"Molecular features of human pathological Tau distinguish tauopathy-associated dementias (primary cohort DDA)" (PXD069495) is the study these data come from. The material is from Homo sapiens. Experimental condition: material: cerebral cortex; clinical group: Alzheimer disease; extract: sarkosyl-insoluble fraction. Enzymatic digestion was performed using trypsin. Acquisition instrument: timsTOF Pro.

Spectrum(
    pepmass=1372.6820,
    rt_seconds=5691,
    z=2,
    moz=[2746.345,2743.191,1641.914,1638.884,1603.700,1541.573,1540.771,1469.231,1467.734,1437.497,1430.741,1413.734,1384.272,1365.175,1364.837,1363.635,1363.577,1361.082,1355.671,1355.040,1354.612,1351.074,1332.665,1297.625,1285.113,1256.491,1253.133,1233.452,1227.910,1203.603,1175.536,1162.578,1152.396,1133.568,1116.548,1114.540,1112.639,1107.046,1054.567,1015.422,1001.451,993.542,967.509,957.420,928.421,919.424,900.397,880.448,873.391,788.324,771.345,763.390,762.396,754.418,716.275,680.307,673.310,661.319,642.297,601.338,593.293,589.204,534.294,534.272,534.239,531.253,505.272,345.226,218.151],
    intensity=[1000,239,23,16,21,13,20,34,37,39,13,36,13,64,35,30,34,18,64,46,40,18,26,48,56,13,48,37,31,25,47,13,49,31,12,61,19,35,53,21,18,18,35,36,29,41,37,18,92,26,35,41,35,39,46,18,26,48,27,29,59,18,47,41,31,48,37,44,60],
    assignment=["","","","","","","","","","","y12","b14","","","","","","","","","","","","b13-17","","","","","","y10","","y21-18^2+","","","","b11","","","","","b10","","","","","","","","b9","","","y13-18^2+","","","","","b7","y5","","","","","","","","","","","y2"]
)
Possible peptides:
- VSTDQAAAEQLSLVQAELQTQWEAK: good, 90%
Calculated mass: 2743.3665 Da | Mass error: -6.2 ppm | Explained intensity: 14% | Cleavages seen: 9 of 24 | Protein: FK506-binding protein 15 (FKBP15, Q5T1M5) | Location: 784-808 | Taxon: Homo sapiens